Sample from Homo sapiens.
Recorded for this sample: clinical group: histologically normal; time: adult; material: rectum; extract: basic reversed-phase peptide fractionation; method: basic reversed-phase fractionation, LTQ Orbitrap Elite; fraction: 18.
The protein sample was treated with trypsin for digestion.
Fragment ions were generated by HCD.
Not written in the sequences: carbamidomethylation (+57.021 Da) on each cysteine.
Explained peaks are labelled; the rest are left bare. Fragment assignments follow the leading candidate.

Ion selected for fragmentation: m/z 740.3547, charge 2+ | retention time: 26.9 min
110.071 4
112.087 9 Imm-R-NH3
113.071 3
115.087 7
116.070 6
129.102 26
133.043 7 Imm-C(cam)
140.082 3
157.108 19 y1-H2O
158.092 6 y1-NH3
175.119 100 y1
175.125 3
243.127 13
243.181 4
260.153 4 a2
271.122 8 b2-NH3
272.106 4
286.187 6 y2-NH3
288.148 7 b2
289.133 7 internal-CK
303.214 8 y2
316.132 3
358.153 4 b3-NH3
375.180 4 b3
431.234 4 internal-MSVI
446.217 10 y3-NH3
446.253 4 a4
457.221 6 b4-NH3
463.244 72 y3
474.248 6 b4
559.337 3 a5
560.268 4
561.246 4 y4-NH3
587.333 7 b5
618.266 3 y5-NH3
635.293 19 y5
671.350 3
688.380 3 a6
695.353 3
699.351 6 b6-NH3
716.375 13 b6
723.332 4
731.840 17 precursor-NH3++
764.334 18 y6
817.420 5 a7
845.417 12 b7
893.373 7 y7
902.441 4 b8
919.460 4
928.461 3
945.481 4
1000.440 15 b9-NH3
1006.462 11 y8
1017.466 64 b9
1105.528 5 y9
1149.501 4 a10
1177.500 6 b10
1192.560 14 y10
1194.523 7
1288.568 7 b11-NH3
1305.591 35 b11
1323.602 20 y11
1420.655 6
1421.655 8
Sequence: RMSVIEEGDCKR [confident, 99%]
Mods: only the fixed ones
Molecular formula: C58H102N20O21S2
Calculated monoisotopic mass: 1478.6970 Da
Precursor mass error: -1.4 ppm
Share of listed intensity explained: 83%
Backbone bonds with an ion: 11 of 11
Order taken from the database: none